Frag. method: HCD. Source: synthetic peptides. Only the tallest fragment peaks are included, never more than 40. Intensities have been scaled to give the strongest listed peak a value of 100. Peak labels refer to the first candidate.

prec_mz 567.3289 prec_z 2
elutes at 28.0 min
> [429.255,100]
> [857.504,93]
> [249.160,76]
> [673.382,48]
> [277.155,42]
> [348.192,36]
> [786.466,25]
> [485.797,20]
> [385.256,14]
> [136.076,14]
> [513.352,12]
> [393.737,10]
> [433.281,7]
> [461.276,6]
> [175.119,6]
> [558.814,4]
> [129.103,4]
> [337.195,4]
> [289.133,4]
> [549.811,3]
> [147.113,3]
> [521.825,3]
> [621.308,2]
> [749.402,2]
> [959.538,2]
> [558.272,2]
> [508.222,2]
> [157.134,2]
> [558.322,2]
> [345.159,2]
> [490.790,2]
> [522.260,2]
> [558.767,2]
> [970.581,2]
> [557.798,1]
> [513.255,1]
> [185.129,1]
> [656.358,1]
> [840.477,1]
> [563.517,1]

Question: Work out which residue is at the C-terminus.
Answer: Arginine (R).

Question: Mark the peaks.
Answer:
136.076  immonium Y
157.134  int(IA-CO)
175.119  y1
185.129  int(IA)
249.160  a2
277.155  b2
289.133  int(C(cam)K)
337.195  y5++
345.159  int(AIC(cam))
348.192  b3
385.256  y3
393.737  y6++
429.255  y7++
433.281  a4
461.276  b4
485.797  y8++
513.352  y4
558.322  p-H2O++
558.814  p-NH3++
621.308  b5
656.358  y5-NH3
673.382  y5
749.402  b6
786.466  y6
840.477  y7-NH3
857.504  y7
959.538  b8
970.581  y8

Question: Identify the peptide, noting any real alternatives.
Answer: YIAIC(cam)KPLR, 0.99

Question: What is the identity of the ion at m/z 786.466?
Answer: m/z 786.466 is due to y6, that is, the last 6 residues (ICKPLR), charge 1+.

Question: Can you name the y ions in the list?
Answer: y1, y3, y4, y5, y6, y7 and y8.

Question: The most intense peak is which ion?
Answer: The m/z 429.255 peak is y7++, meaning the last 7 residues (AICKPLR), charge 2+.